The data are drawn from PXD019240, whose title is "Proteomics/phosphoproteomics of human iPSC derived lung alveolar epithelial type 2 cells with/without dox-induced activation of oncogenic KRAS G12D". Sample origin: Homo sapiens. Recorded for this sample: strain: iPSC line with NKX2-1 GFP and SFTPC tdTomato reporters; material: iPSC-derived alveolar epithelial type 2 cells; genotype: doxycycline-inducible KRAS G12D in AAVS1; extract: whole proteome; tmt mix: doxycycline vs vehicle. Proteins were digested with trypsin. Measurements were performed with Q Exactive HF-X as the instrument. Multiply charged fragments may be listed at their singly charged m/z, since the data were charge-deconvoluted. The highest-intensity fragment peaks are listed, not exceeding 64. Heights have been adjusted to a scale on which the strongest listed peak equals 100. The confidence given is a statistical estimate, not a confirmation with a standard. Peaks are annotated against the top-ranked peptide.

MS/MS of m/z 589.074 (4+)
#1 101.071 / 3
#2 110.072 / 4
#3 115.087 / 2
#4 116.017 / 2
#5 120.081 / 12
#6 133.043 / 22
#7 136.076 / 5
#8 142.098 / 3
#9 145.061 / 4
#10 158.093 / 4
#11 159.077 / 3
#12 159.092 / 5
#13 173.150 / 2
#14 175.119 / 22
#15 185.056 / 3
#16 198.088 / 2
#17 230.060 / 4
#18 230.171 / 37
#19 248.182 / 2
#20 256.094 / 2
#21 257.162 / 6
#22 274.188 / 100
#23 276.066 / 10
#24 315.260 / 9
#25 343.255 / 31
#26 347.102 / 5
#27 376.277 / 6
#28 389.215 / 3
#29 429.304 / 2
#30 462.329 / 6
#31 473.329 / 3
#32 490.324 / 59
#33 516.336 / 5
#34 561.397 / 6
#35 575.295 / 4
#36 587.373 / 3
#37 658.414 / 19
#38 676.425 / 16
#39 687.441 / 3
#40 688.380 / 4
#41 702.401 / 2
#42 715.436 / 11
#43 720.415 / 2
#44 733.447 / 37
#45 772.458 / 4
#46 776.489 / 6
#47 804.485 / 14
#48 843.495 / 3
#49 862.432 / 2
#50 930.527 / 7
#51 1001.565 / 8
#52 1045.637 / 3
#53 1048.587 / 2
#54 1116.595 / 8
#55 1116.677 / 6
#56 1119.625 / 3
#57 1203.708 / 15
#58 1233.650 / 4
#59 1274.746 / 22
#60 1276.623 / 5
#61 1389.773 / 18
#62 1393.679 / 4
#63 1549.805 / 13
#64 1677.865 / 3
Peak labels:
y1	175.119
y2	274.188
y3	389.215
y4	575.295
y5	688.380
y6	1045.637
y7	1116.677
y8	1203.708
y9	1274.746
y10	1389.773
y11	1549.805
y13	1677.865
b1	343.255
b2	490.324
b4	676.425
b5	733.447
b6	804.485
y1-NH3	158.093
y2-NH3	257.162
b4-H2O	658.414
b5-H2O	715.436
a1	315.260
a2	462.329
a3	561.397
a6	776.489
int. SG	145.061
int. AS	159.077
int. C[Carbamidomethyl]D	276.066
int. AC[Carbamidomethyl]D	347.102
int. AK[TMT6plex]	429.304
int. SAK[TMT6plex]	516.336
int. ASAK[TMT6plex]	587.373
int. K[TMT6plex]LWD	772.458
immonium F	120.081
immonium C(cam)	133.043
immonium W	159.092
whole tag	230.171
Likeliest peptide: [TMT6plex]-LFVSGAC[Carbamidomethyl]DASAK[TMT6plex]LWDVR
Chance of being right: 0.99
PTMs: a TMT 6/10/11-plex tag on the N-terminus, carbamidomethylation on C7 and a TMT 6/10/11-plex tag on K12 | Monoisotopic mass: 2352.2666 Da | Backbone bonds with an ion: 15 of 16 | Protein's organism: Homo sapiens | Precursor neutral mass: 2352.267 Da | Residues the ladder does not order: V3-S4